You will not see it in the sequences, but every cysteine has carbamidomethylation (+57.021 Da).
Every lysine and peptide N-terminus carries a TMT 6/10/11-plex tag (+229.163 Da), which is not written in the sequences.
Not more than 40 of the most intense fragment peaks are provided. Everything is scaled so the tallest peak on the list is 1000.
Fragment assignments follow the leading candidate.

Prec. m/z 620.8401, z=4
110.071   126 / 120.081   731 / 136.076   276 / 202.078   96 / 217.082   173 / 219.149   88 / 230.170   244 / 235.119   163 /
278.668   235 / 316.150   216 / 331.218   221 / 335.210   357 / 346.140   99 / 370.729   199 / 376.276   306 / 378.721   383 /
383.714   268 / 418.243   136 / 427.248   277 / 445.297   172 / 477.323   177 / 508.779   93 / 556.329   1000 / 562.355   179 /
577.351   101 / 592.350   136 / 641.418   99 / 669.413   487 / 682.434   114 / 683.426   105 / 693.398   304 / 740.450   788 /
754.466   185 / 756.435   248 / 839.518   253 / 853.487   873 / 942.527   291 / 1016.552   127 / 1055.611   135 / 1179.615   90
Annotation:
ion	m/z
b3	556.329
y5	853.487
b5	740.450
F immonium	120.081
b4	669.413
y4^2	378.721
y1	376.276
y5^2	427.248
Y immonium	136.076
b6	839.518
y4	756.435
whole tag	230.170
b1	331.218
int. SEV	316.150
y2	562.355
int. SE	217.082
int. PH	235.119
b8-H2O	1055.611
y6	1016.552
H immonium	110.071
a4	641.418
y6^2	508.779
y7	1179.615
Proposed sequence: TPQLAVFSEVYYPHGWK (near certain, 99%)
Formula: C114[13C]8H176N24[15N]2O29
Mass error: +0.3 ppm
Intensity explained: 71%
Bonds covered: 11 of 16
Residues the ladder does not order: P2-Q3, F7-V10, H14-G15

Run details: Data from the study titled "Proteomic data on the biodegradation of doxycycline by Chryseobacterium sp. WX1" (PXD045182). Sample from Chryseobacterium sp. P567. Experimental condition: strain: WX1; material: cells; time: 24 h; medium: doxycycline degradation medium. Peptides were produced with trypsin as the protease. The mass spectrometer used was Orbitrap Exploris 480, with HCD as the fragmentation method.